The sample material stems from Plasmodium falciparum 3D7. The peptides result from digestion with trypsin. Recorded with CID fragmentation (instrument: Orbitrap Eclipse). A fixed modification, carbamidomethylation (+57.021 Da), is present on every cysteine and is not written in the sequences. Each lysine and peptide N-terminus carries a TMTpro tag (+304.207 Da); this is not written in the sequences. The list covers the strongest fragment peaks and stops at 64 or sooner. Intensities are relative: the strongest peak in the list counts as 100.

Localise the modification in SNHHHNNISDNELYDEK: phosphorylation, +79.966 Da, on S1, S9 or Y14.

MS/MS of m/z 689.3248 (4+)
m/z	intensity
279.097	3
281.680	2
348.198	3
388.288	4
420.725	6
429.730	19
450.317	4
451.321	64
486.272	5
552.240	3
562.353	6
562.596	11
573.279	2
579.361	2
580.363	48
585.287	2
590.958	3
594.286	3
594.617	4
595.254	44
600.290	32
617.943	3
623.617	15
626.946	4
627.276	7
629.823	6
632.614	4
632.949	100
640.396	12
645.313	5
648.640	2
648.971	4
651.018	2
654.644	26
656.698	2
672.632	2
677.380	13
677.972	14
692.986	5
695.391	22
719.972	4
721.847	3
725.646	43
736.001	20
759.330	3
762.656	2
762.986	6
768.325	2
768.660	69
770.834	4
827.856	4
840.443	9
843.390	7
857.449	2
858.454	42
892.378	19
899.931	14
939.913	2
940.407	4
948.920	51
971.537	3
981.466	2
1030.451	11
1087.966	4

What is seen for b12^3 at 595.254, b13^3 at 632.949 and b13^2 at 948.920 fits S9 and does not fit Y14. For b7^2 at 573.279 and b8^2 at 629.823, S9 gives a match and placement on S1 gives none. The site is S9, and the peptide is written SNHHHNNIS(ph)DNELYDEK.

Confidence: confident, 98%
Peak annotations: 279.097: int. YD, 281.680: y2-18^2, 348.198: y3^2, 420.725: y4-18^2, 429.730: y4^2, 451.321: y1, 486.272: y5^2, 552.240: b11^3, 562.353: y2-18, 573.279: b7^2, 580.363: y2, 595.254: b12^3, 629.823: b8^2, 632.949: b13^3, 677.380: y3-18, 695.391: y3, 721.847: b10-98^2, 725.646: b15^3, 768.660: b16^3, 770.834: b10^2, 827.856: b11^2, 840.443: y4-18, 843.390: b12-98^2, 858.454: y4, 892.378: b12^2, 899.931: b13-98^2, 939.913: b13-18^2, 940.407: b13-17^2, 948.920: b13^2, 971.537: y5, 981.466: b14-98^2, 1030.451: b14^2, 1087.966: b15^2